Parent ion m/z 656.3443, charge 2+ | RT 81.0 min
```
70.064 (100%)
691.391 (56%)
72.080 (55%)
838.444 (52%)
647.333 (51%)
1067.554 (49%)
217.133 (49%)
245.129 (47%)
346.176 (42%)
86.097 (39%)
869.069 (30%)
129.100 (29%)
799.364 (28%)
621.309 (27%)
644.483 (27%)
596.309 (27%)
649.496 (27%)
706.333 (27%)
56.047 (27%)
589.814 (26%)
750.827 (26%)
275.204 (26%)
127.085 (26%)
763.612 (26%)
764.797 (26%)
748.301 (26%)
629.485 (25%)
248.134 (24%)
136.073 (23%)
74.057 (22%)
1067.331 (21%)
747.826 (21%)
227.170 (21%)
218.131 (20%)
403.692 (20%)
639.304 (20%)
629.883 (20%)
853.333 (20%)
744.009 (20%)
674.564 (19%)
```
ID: PFTQFFQLQR
Reliability: 0.40
What each peak is:
- 70.06: P immonium
- 86.10: L/I immonium
- 217.13: a2
- 245.13: b2
- 346.18: b3
- 621.31: b5
- 647.33: p-H2O++
- 691.39: y5
- 838.44: y6
- 1067.55: y8

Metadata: Source organism: Haloferax mediterranei ATCC 33500. Experimental condition: strain: R-4 (ATCC 33500); material: membrane fraction (detergent micelles); genotype: wild type; treatment: anaerobic with 50 mM nitrate (denitrifying); time: 6 days anaerobic incubation; medium: 20% salt water with 0.5% yeast extract; extract: Triton X-100 solubilised membrane proteins; method: reversed-phase peptide LC, positive ESI QTOF, Auto MS/MS. Digestion enzyme: trypsin. Frag. method: CID.